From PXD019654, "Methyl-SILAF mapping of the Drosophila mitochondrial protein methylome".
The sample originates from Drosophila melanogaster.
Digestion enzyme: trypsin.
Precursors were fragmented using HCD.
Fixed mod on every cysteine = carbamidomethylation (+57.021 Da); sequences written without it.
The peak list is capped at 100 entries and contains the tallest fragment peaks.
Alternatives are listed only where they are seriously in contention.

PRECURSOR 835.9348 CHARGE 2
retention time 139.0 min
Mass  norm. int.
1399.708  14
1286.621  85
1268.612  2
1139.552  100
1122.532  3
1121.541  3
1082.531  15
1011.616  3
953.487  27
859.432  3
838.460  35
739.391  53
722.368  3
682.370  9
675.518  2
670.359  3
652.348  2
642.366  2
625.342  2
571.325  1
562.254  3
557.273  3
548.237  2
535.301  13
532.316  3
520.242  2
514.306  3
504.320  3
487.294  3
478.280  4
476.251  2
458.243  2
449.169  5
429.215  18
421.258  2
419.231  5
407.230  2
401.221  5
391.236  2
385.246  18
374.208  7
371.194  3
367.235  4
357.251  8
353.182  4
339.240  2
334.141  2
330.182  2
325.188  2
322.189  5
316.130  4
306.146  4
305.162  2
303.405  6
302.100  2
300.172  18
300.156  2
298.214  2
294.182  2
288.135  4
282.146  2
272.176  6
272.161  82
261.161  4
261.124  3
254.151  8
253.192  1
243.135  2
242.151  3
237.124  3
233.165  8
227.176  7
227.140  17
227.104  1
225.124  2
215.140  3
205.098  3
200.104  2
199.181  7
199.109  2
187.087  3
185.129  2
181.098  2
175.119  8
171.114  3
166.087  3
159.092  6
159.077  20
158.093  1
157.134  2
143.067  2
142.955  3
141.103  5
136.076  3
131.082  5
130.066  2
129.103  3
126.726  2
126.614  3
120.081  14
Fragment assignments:
y1 +R: 175.119
y2 +F: 322.189
y3 +V: 421.258
y4 +G: 478.280
y5 +G: 535.301
y6 +F: 682.370
y7 +G: 739.391
y8 +V: 838.460
y9 +D: 953.487
y10 +E: 1082.531
y11 +G: 1139.552
y12 +F: 1286.621
y13 +L: 1399.708
b2 +SA: 159.077
b3 +L: 272.161
b4 +L: 385.246
b5 +F: 532.316
y1-NH3: 158.093
y2-NH3: 305.162
y7-NH3: 722.368
y11-H2O: 1121.541
y11-NH3: 1122.532
y12-H2O: 1268.612
b3-H2O: 254.151
b4-H2O: 367.235
b5-H2O: 514.306
b6-H2O: 571.325
a2: 131.082
a4: 357.251
a5: 504.320
internal AL-CO: 157.134
internal AL: 185.129
internal LL-CO: 199.181
internal FG: 205.098
internal LL: 227.176
internal LF-CO: 233.165
internal LF: 261.161
internal ALL: 298.214
internal GED: 302.100
internal FGE-H2O: 316.130
internal FGE: 334.141
internal FGED: 449.169
immonium F: 120.081
First choice: SALLFGEDVGFGGVFR
ID confidence: confident, 99%
PTMs: none
Calculated monoisotopic mass: 1669.8464 Da
Precursor mass error: +5.2 ppm
Backbone bonds with an ion: 14 of 15
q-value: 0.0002